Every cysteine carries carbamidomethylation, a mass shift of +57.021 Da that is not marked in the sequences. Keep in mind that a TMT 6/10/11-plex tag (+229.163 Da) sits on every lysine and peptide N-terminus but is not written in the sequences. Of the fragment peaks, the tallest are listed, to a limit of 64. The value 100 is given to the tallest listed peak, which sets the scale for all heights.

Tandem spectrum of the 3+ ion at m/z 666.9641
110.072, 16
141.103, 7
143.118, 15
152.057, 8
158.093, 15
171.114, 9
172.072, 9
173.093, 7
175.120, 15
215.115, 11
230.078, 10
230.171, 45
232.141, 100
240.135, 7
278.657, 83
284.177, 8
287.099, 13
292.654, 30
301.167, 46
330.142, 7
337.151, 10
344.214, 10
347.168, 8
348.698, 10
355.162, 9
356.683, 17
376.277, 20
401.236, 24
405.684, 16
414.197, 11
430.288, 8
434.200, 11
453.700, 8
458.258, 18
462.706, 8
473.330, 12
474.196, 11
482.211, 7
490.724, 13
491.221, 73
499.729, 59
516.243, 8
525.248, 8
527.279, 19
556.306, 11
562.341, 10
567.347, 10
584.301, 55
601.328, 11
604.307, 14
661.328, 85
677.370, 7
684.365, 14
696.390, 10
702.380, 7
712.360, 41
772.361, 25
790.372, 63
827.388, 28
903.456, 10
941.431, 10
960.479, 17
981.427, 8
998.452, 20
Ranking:
1) GGGGS[Phospho]GQDNGLEGLGSDGR, 99%
Elemental formula: C72[13C]4H125N25[15N]O35P | Share of listed intensity explained: 61% | Taxon: Mus musculus | Measured neutral mass: 1997.870 Da
Peak assignments:
232.141: y2+
661.328: y7+
491.221: y5+
790.372: y8+
584.301: b6-H3PO4+
230.171: tag ion
712.360: b7-H3PO4+
827.388: b8-H3PO4+
772.361: y8-H2O+
401.236: b3+
998.452: b10-H3PO4+
527.279: b5-H3PO4+
458.258: b4+
960.479: y10+
143.118: internal-GL-CO
158.093: y1-NH3+
175.120: y1+
604.307: y6+
287.099: internal-DNG
414.197: internal-NGLE
215.115: y2-NH3+
434.200: y4+
474.196: y5-NH3+
903.456: y9+
344.214: b2+
941.431: b9-H3PO4+
230.078: internal-DN
171.114: internal-GL
172.072: internal-NG
347.168: y3+
330.142: y3-NH3+

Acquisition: The biological material was derived from Mus musculus.